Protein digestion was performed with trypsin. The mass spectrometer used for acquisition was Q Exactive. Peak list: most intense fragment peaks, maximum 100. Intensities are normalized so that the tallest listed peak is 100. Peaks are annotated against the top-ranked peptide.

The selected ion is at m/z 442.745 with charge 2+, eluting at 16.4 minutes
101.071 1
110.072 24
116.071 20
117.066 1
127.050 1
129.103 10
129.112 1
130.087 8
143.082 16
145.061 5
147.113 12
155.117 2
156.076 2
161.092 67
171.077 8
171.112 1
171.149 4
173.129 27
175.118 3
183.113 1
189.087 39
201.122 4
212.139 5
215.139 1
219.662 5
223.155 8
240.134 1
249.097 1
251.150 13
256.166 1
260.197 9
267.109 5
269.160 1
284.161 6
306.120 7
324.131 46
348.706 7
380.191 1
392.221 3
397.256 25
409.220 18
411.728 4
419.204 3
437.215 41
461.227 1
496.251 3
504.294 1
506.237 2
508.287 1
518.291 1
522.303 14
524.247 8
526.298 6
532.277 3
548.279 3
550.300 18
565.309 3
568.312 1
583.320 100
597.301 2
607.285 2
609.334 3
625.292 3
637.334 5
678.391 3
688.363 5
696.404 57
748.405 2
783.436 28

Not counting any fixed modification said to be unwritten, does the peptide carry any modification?
No, nothing to report.

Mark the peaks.
Imm-H	110.072
y1-H2O	129.103
y1-NH3	130.087
y1	147.113
a2	161.092
b2-H2O	171.077
internal IG	171.112
internal SI-CO	173.129
internal SI-H2O	183.113
b2	189.087
internal SI	201.122
internal HI-CO	223.155
internal EH-H2O	249.097
internal HI	251.150
y2	260.197
internal EH	267.109
b3-H2O	284.161
internal GEH-H2O	306.120
internal GEH	324.131
y6 2+	348.706
internal EHI	380.191
y7 2+	392.221
y3	397.256
internal IGEH	437.215
y4-H2O	508.287
y4	526.298
y5-H2O	565.309
y5	583.320
a6	597.301
b6-H2O	607.285
b6	625.292
y6-H2O	678.391
y6	696.404
y7	783.436

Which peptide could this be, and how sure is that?
TSIGEHIK (confident, 99%)

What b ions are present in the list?
b2 and b6.

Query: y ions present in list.
y1, y2, y3, y4, y5, y6 and y7.